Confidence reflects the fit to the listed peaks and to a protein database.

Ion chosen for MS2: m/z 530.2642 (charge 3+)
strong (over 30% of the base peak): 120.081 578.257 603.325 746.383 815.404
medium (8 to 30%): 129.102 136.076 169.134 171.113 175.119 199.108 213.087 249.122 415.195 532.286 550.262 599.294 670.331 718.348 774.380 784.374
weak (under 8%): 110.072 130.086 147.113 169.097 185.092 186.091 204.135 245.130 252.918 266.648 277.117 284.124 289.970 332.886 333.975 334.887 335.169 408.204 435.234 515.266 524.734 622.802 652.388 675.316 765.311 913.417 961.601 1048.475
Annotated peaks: 175.119 y1 +R, 435.234 y3 +PY, 532.286 y4 +P, 266.648 y4²⁺, 603.325 y5 +A, 718.348 y6 +D, 815.404 y7 +P, 408.204 y7²⁺, 415.195 b3 +REE, 578.257 b4 +Y, 675.316 b5 +P, 774.380 b6 +V, 515.266 y4-NH3, 550.262 a4, 746.383 a6, 169.097 AP internal, 185.092 PD-CO internal, 213.087 PD internal, 284.124 PDA internal, 136.076 imm. Y
Candidates:
1. REEYPVPDAPPYR, 99%
Modified residues: none | Mass error: +1.6 ppm | Share of listed intensity explained: 62% | Bond coverage: 9 of 12 | Source protein: Eukaryotic translation initiation factor 4B (TIF3, P34167) | Neutral mass: 1587.771 Da | Order not shown by the fragments: R1-E3, P11-Y12

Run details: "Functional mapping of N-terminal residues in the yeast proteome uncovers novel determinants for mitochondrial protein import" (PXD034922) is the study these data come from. Organism(s): Saccharomyces cerevisiae. The study tests whether N-terminal acetyltransferases NatA, NatB and NatC bind translating ribosomes that make specific sets of proteins, especially mitochondrial precursors for NatC. Protein A-tagged catalytic subunits (Ard1p, Nat3p, Mak3p) were immunoprecipitated by selective translating ribosome affinity purification, with an untagged strain as control. Co-purified proteins were identified by label-free LC-MS/MS in two independent experiments. The sample: strain: BY4741; material: cells; genotype: ARD1-protein A tagged; treatment: bait Ard1p (NatA); extract: IgG affinity purification of translating ribosomes (sel-TRAP). The peptides come from proteins digested with trypsin. Spectra were acquired by HCD fragmentation; the instrument was Q Exactive.